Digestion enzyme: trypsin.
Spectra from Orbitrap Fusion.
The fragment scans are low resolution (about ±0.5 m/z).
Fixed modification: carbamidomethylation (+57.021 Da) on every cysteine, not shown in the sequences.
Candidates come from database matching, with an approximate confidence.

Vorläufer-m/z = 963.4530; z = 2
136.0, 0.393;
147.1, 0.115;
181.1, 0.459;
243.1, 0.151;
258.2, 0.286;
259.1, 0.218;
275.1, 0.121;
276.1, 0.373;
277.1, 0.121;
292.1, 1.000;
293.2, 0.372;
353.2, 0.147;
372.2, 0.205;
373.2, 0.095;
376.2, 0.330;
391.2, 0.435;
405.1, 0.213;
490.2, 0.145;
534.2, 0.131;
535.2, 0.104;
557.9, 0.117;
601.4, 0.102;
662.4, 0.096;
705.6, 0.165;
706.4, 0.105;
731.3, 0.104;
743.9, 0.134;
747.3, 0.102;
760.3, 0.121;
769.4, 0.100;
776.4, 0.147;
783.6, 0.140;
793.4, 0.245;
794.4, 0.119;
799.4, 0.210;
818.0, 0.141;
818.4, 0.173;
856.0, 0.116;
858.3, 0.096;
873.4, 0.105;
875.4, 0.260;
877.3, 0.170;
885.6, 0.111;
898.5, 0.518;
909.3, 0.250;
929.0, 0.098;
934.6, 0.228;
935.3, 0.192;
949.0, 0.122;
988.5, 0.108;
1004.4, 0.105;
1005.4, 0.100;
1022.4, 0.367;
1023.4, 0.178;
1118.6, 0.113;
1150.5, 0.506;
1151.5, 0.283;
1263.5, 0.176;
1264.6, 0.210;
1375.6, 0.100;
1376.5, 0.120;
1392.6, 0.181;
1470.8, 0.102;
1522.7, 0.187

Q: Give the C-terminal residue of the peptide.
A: Lysine, symbol K.

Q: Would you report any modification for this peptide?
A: No, there is none to report.

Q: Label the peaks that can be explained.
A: 147.1 y_1, 258.2 y_2-H2O, 275.1 b_2-NH3, 276.1 y_2, 292.1 b_2, 391.2 y_3, 405.1 b_3, 490.2 y_4, 534.2 b_4, 776.4 b_6, 793.4 y_7, 794.4 y_7 13C, 818.0 y_14(2+), 1022.4 y_9, 1023.4 y_9 13C, 1150.5 y_10, 1151.5 y_10 13C, 1263.5 y_11, 1392.6 y_12

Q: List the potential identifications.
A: YQIEEIKNDSSEVDEK
Reliability: high

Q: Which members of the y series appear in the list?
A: y1, y2, y3, y4, y7, y9, y10, y11, y12 and y14.

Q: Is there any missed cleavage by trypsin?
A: 1 skipped, after K7.

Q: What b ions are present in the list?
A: b2, b3, b4 and b6.

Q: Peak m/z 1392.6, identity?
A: For m/z 1392.6, the assignment is y_12: the last 12 residues (EIKNDSSEVDEK), charge 1+.